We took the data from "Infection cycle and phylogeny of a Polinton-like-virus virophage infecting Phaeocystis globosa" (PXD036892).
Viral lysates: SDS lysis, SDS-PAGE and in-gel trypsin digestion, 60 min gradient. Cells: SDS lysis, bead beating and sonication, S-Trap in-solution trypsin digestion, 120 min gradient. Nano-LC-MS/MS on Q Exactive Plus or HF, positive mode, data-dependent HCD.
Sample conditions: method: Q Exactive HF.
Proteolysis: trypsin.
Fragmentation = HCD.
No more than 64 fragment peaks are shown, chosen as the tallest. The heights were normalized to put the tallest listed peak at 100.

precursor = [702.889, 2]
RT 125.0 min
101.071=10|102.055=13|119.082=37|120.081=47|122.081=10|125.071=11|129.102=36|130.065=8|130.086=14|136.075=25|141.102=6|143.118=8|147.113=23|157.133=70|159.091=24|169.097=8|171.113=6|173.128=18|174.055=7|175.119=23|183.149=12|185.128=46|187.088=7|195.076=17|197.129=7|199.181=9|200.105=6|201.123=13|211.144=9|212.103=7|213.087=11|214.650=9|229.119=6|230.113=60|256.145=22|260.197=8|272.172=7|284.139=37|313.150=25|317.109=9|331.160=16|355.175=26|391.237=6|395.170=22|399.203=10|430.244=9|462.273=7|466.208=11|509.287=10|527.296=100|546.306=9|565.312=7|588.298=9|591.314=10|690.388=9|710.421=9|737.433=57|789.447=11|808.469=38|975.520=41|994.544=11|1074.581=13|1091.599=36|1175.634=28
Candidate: AIEPWAPLPPWK [0.99]
PTMs: none
Molecular formula: C71H101N15O15
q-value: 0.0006
From protein: Uncharacterized protein (PANT1444_LOCUS19241, A0A7S0NE39)
Protein positions: 432-443
Order taken from the database: A1-I2, P7-L8, P10-W11
Fragment annotation:
101.071=10 ?|102.055=13 Imm-E|119.082=37 ?|120.081=47 ?|122.081=10 ?|125.071=11 ?|129.102=36 y1-18|130.065=8 ?|130.086=14 y1-17|136.075=25 ?|141.102=6 ?|143.118=8 ?|147.113=23 y1|157.133=70 a2|159.091=24 Imm-W|169.097=8 ?|171.113=6 ?|173.128=18 ?|174.055=7 ?|175.119=23 ?|183.149=12 ?|185.128=46 b2|187.088=7 ?|195.076=17 ?|197.129=7 ?|199.181=9 ?|200.105=6 ?|201.123=13 ?|211.144=9 ?|212.103=7 ?|213.087=11 ?|214.650=9 ?|229.119=6 ?|230.113=60 ?|256.145=22 ?|260.197=8 ?|272.172=7 ?|284.139=37 ?|313.150=25 ?|317.109=9 ?|331.160=16 ?|355.175=26 internal PWA|391.237=6 ?|395.170=22 ?|399.203=10 ?|430.244=9 y3|462.273=7 ?|466.208=11 ?|509.287=10 y4-18|527.296=100 y4|546.306=9 y9(2+)|565.312=7 internal PWAPL|588.298=9 ?|591.314=10 ?|690.388=9 ?|710.421=9 ?|737.433=57 y6|789.447=11 ?|808.469=38 y7|975.520=41 b9|994.544=11 y8|1074.581=13 y9-17|1091.599=36 y9|1175.634=28 ?